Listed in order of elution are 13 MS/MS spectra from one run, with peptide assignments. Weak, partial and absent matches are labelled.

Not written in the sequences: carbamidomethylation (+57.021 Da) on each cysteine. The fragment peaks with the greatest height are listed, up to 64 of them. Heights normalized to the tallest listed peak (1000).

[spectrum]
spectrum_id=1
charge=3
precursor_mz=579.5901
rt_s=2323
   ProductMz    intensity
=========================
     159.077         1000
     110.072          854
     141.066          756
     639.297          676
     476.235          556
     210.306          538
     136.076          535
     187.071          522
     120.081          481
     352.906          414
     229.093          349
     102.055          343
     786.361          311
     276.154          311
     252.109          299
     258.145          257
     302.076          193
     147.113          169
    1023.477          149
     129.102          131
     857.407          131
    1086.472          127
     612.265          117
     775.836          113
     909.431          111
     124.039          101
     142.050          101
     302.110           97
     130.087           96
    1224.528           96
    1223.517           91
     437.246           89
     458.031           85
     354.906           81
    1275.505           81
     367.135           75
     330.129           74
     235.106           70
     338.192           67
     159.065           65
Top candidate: GENNVHN[+0.9840]NAFYAEEK - 0.55; else GENNVHNN[+0.9840]AFYAEEK - 0.45
The doubt is over which residue is modified.
Assignments (top candidate): immonium E (102.06) | immonium H (110.07) | immonium F (120.08) | y1-H2O (129.10) | y1-NH3 (130.09) | immonium Y (136.08) | y1 (147.11) | a2 (159.08) | b2 (187.07) | int NN (229.09) | int YA (235.11) | y2-H2O (258.15) | y2 (276.15) | int AEE (330.13) | int HN[+0.9840]N (367.14) | y4 (476.24) | y10++ (612.27) | y5 (639.30) | y13++ (775.84) | y6 (786.36) | y7 (857.41) | y9 (1086.47) | y10 (1223.52) | y10 13C (1224.53)

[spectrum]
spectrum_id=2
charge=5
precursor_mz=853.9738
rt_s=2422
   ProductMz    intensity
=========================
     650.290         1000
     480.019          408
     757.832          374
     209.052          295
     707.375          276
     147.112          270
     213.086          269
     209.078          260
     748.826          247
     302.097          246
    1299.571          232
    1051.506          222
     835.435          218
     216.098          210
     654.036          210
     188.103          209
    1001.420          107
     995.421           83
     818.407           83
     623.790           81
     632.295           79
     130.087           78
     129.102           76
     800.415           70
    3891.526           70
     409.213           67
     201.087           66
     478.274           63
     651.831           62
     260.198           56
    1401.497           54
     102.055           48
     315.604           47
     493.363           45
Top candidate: SDTNPHDSGETNLKDQTDSNEAEKDTGNPDSEQTQM[+15.9949]ALK as its M+2 isotope - 0.50
Assignments: immonium E (102.06) | y1-H2O (129.10) | y1-NH3 (130.09) | y1 (147.11) | y2 (260.20) | y7-H2O++ (409.21) | y4 (478.27) | y11-NH3++ (623.79) | y11++ (632.30) | y6 (707.38) | b14++ (748.83) | y7-NH3 (818.41) | y7 (835.44) | y9 (1051.51)

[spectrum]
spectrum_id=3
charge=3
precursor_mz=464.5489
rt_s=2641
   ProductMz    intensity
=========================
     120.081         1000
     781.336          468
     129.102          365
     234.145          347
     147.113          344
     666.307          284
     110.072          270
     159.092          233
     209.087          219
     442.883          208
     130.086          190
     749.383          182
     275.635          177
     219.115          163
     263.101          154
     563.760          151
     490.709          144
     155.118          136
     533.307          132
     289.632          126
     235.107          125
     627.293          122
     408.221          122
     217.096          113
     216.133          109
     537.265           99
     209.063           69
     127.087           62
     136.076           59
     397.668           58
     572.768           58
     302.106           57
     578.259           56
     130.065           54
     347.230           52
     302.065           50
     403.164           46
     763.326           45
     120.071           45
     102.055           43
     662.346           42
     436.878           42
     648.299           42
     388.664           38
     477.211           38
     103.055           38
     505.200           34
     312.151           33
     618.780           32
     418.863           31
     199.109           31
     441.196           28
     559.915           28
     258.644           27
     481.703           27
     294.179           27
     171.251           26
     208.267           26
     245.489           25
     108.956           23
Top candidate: M[+15.9949]VEEHSEWLSK as its M+1 isotope - 0.99
Elemental formula: C60H91N15O21S
Assignments: immonium E (102.06) | immonium H (110.07) | y1-H2O (129.10) | y1-NH3 (130.09) | y1 (147.11) | immonium W (159.09) | y2-H2O (216.13) | a2 (219.12) | y2 (234.15) | y4-NH3++ (258.64) | y3 (347.23) | int SEW (403.16) | b4-CH4SO (441.20) | parent-CH4SO+++ (442.88) | b4 (505.20) | y4 (533.31) | y9-H2O++ (563.76) | y9++ (572.77) | b5-CH4SO (578.26) | y5 (662.35) | y6 (749.38)

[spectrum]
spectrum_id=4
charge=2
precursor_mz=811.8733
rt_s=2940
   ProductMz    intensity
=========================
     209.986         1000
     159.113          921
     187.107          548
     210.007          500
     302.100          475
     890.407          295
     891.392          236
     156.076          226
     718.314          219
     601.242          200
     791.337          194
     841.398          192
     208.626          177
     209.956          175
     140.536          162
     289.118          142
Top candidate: SVTDSEIVDYDNKH as its M+1 isotope - 0.90
Elemental formula: C68H104N18O28
Assignments: y1 (156.08) | a2 (159.11) | b2 (187.11) | b6-H2O (601.24) | y12++ (718.31) | y6 (791.34) | y7 (890.41)

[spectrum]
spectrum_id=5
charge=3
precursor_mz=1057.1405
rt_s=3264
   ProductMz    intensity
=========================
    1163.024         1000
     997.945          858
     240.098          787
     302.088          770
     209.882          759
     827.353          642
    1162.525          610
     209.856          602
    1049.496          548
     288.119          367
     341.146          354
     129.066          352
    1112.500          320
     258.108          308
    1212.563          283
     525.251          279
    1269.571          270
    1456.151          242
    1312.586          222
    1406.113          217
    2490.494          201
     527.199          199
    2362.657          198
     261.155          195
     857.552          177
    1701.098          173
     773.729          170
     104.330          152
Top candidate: EQTGESNVTEVGEADNTCVVPDREQYNK as its M+1 isotope - 0.60
Assignments: b2-H2O (240.10) | b2 (258.11) | y2 (261.16) | int TGE (288.12) | b3-H2O (341.15) | y8++ (525.25) | b8-H2O (827.35) | y17++ (997.95) | y8 (1049.50) | y20++ (1162.53) | y20++ 13C (1163.02) | y23++ (1312.59) | y26++ (1456.15)

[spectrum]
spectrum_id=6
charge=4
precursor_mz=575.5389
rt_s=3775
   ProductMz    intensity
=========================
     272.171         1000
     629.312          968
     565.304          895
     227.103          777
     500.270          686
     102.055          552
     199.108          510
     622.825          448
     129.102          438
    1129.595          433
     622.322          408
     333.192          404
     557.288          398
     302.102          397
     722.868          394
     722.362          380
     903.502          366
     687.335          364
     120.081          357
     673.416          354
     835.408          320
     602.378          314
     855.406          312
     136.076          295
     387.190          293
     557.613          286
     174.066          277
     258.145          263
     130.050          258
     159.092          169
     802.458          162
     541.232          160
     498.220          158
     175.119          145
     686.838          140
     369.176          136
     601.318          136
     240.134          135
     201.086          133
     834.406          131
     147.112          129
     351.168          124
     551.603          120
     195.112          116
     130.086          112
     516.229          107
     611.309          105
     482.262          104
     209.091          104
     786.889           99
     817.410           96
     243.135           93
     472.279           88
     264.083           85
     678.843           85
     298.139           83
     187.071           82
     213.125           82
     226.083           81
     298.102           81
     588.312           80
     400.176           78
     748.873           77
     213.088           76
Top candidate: KEEIEPEAENPETEAWLRK as its M+1 isotope - 0.99
Elemental formula: C100H156N26O36
Assignments: immonium E (102.06) | y1-H2O (129.10) | y1-NH3 (130.09) | y1 (147.11) | immonium W (159.09) | int EP-CO (199.11) | int EA (201.09) | int EP-H2O (209.09) | int EP (227.10) | b2-H2O (240.13) | int EI (243.14) | b2 (258.15) | int PEA (298.14) | b3-H2O (369.18) | b3 (387.19) | a4 (472.28) | b4-H2O (482.26) | b4 (500.27) | y9++ (565.30) | a5 (601.32) | y4 (602.38) | b5-H2O (611.31) | y10++ (622.32) | y10++ 13C (622.83) | b5 (629.31) | y5 (673.42) | y11++ (686.84) | y11++ 13C (687.34) | y12++ (722.36) | y12++ 13C (722.87) | y13++ (786.89) | y6 (802.46) | y14++ (835.41) | b7 (855.41) | y7 (903.50) | y9 (1129.60)

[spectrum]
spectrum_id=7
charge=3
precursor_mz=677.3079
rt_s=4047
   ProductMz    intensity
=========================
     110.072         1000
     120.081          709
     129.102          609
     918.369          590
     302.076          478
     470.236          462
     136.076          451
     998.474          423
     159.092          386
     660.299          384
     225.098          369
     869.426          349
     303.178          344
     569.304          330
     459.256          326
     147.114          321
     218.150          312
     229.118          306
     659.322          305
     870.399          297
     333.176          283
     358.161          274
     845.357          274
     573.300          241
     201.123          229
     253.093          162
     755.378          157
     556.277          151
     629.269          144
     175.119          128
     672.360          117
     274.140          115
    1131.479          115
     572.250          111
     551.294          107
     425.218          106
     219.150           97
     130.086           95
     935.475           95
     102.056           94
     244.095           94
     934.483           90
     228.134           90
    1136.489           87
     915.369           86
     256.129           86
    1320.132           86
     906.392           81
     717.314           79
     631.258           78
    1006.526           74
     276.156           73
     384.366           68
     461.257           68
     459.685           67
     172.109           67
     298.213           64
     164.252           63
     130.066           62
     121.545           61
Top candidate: HSSLM[+15.9949]GSSDIENWVHDAK as its M+1 isotope - 0.99
Elemental formula: C85H129N25O31S
Assignments: immonium E (102.06) | immonium H (110.07) | y1-H2O (129.10) | y1-NH3 (130.09) | y1 (147.11) | immonium W (159.09) | y2-NH3 (201.12) | y2 (218.15) | b2 (225.10) | int DI (229.12) | int EN (244.10) | int HD (253.09) | y3 (333.18) | int DIE (358.16) | b4 (425.22) | b9++ (459.69) | y4 (470.24) | y5-H2O (551.29) | y9++ (556.28) | y5 (569.30) | b5 (572.25) | b6 (629.27) | y6 (755.38) | y7 (869.43) | b16++ (906.39) | b9 (918.37) | y8 (998.47)

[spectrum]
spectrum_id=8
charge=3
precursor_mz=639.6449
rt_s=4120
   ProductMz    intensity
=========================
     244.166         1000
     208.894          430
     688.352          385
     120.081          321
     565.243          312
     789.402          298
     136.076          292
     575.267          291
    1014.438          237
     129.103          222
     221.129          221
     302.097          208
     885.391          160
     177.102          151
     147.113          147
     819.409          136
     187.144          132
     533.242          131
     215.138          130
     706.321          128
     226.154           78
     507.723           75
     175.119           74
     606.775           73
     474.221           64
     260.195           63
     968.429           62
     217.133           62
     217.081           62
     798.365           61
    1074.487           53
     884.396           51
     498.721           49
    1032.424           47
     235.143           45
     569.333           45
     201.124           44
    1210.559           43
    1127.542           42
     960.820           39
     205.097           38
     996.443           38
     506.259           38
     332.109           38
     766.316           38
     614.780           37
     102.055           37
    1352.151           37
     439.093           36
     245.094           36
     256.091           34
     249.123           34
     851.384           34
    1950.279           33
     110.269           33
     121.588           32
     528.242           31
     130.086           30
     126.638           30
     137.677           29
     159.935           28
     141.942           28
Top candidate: TFKEYETDLTLTDDPK as its M+1 isotope - 0.99
Elemental formula: C85H130N18O32
Assignments: immonium E (102.06) | immonium F (120.08) | y1-H2O (129.10) | y1-NH3 (130.09) | immonium Y (136.08) | y1 (147.11) | int LT-CO (187.14) | int LT (215.14) | int TD (217.08) | a2 (221.13) | y2-H2O (226.15) | y2 (244.17) | b2 (249.12) | int TDD (332.11) | y4 (474.22) | b8-H2O++ (498.72) | b4 (506.26) | b8++ (507.72) | y5 (575.27) | y6 (688.35) | y7 (789.40) | b6 (798.37) | b8 (1014.44) | b10-H2O (1210.56)

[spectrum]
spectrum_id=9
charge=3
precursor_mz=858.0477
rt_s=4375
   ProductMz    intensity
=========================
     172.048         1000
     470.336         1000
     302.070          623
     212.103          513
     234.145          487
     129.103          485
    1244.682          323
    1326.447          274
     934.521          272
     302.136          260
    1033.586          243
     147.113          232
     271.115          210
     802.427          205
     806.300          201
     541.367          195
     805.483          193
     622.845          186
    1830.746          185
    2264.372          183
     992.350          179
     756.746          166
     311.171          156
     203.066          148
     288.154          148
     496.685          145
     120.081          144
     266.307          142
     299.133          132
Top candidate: RM[+15.9949]EDEEGESCSPNVETYAPLLK as its M+2 isotope - 0.85
Elemental formula: C106H168N28O42S2
Assignments: y1-H2O (129.10) | y1 (147.11) | int SPN (299.13) | int PNV (311.17) | y4 (470.34) | b8++ (496.69) | y5 (541.37) | y11++ (622.85) | y7 (805.48) | b6 (806.30) | y8 (934.52) | b8 (992.35) | y9 (1033.59) | y11 (1244.68) | b11 (1326.45)

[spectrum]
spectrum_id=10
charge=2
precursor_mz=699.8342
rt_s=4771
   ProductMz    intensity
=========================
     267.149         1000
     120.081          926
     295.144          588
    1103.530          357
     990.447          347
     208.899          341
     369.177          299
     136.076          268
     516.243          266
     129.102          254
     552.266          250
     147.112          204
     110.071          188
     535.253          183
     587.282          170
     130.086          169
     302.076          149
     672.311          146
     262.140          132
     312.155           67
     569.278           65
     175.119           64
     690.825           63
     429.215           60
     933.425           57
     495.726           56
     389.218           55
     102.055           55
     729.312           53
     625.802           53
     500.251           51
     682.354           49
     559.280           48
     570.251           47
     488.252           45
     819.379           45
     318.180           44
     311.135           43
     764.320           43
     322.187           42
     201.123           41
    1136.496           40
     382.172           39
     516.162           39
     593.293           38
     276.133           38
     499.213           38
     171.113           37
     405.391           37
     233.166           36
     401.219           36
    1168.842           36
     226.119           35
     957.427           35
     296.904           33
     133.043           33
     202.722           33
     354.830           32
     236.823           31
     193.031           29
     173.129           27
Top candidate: FFLGNFHCIDK as its M+1 isotope - 0.99
Elemental formula: C66H92N16O16S
Assignments: immonium H (110.07) | immonium F (120.08) | y1-H2O (129.10) | y1-NH3 (130.09) | immonium C(cam) (133.04) | y1 (147.11) | int LG (171.11) | y2 (262.14) | a2 (267.15) | b2 (295.14) | int FLG (318.18) | y8++ (495.73) | y4 (535.25) | y9++ (552.27) | y10++ (625.80) | y5 (672.31) | parent-NH3++ (690.83) | y6 (819.38) | y7 (933.43) | y8 (990.45) | y9 (1103.53)

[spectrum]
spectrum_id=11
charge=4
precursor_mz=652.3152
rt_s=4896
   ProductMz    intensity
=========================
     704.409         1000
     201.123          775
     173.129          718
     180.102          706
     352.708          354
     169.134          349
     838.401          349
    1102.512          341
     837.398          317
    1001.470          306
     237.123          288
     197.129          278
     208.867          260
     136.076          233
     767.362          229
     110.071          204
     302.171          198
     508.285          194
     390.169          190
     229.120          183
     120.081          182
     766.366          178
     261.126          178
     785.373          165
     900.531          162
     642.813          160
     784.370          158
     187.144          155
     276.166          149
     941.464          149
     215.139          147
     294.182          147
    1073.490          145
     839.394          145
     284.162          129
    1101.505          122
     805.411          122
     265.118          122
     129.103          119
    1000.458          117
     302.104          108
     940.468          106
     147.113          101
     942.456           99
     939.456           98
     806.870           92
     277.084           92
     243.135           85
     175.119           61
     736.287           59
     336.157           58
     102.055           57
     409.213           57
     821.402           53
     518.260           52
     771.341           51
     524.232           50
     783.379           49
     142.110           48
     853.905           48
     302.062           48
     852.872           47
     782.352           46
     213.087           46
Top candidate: LM[+15.9949]ELESEFSAHNYHPVPVVFSR as its M+2 isotope - 0.70; else LM[+15.9949]ELESEFSAHN[+0.9840]YHPVPVVFSR as its M+1 isotope - 0.20
The extra dalton could be deamidation or an isotope peak.
Assignments (top candidate): immonium E (102.06) | immonium H (110.07) | immonium F (120.08) | immonium Y (136.08) | y1 (175.12) | b2-CH4SO (197.13) | b2 (261.13) | int PVP (294.18) | y6++ (352.71) | b3 (390.17) | y3 (409.21) | y4 (508.29) | y6 (704.41) | b7-CH4SO (784.37) | b7-CH4SO 13C (785.37) | y14++ (805.41) | b14++ (852.87) | y8 (900.53)

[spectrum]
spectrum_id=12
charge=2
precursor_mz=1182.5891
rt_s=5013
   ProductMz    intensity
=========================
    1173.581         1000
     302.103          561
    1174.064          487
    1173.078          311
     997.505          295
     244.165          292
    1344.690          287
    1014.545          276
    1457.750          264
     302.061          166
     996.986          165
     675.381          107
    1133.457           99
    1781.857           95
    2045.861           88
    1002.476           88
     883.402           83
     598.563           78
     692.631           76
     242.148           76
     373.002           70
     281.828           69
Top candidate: QLEPDWHIDTNPEISTQLAR as its M+1 isotope - 0.90
Elemental formula: C103H159N29O35
Assignments: b2 (242.15) | y6 (675.38) | y17++ (996.99) | y9-NH3 (997.51) | b8-NH3 (1002.48) | y9 (1014.55) | parent-H2O++ (1173.08) | parent-NH3++ (1173.58) | y12 (1344.69) | y13 (1457.75)

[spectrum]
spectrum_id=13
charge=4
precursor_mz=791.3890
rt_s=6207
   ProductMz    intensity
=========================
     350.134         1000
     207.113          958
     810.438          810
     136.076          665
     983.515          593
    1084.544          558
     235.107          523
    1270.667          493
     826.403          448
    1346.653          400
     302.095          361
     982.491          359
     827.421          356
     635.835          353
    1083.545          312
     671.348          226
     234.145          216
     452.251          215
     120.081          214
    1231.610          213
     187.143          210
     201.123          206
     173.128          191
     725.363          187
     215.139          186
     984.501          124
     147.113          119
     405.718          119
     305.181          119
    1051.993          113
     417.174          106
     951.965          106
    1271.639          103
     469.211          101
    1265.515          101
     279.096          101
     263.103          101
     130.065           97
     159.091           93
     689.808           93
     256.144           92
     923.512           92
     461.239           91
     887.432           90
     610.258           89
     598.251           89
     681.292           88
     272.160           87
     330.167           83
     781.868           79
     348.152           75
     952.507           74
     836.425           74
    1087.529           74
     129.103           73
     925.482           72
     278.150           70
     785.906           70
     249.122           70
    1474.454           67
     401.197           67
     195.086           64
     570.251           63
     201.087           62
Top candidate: GHENATAEN[+0.9840]GPWIITLDAPSYLPVMQHAK as its M+1 isotope - 0.90
Elemental formula: C141H213N37O44S
Assignments: y1-H2O (129.10) | immonium Y (136.08) | y1 (147.11) | immonium W (159.09) | b2 (195.09) | y2-NH3 (201.12) | int TLD (330.17) | y7++ (405.72) | int PSYL (461.24) | b6 (610.26) | y11++ (635.84) | y12++ (671.35) | b7 (681.29) | b13++ (689.81) | y7 (810.44) | y15-NH3++ (827.42) | y8 (923.51) | b12 (1265.52) | y11 (1270.67)

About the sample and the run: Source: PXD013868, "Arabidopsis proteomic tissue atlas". The sample under study is from Arabidopsis thaliana. The sample: strain: Columbia-0; genotype: wild type. The protease here was trypsin. Instrument = Q Exactive HF; fragmentation = HCD.